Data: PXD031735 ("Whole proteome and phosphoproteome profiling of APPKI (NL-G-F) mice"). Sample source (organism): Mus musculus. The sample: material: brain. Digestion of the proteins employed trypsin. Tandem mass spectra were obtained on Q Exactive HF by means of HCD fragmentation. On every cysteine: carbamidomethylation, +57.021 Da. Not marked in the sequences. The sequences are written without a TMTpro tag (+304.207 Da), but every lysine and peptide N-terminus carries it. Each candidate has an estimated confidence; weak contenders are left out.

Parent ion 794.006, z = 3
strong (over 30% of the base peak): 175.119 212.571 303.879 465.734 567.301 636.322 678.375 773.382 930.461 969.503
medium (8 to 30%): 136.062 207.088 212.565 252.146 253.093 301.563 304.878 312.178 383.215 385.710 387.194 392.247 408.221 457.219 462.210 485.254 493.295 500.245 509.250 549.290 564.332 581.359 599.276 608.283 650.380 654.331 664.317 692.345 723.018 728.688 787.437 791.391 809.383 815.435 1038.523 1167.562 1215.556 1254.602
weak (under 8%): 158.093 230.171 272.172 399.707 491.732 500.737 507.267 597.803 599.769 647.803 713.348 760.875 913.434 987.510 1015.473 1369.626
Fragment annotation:
m/z 158.093: y1-NH3
m/z 175.119: y1
m/z 253.093: int HD
m/z 312.178: y2
m/z 383.215: y3
m/z 387.194: y7-H3PO4++
m/z 392.247: b1
m/z 399.707: b5-NH3++
m/z 408.221: b5++
m/z 457.219: b6-NH3++
m/z 465.734: b6++
m/z 485.254: y9-H3PO4++
m/z 493.295: b2
m/z 500.245: b7-H2O++
m/z 500.737: b7-NH3++
m/z 509.250: b7++
m/z 549.290: y5-H2O
m/z 564.332: b3
m/z 567.301: y5
m/z 608.283: b9-H3PO4++
m/z 636.322: y6-H3PO4
m/z 650.380: a4
m/z 678.375: b4
m/z 773.382: y7-H3PO4
m/z 787.437: a5
m/z 815.435: b5
m/z 913.434: b6-NH3
m/z 930.461: b6
m/z 969.503: y9-H3PO4
m/z 1215.556: b9-H3PO4
Putative peptide: STANHDSES[+79.9663]PVHS[+79.9663]PSAHR, 0.90; STANHDS[+79.9663]ESPVHS[+79.9663]PSAHR, 0.10
The site of the modification is ambiguous.
Molecular formula: C85[13C]7H145N29[15N]2O39P2
Bond coverage: 11 of 17
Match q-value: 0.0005
Protein: Lysosomal-trafficking regulator (Lyst, P97412)
Protein positions: 2552-2569
Species: Mus musculus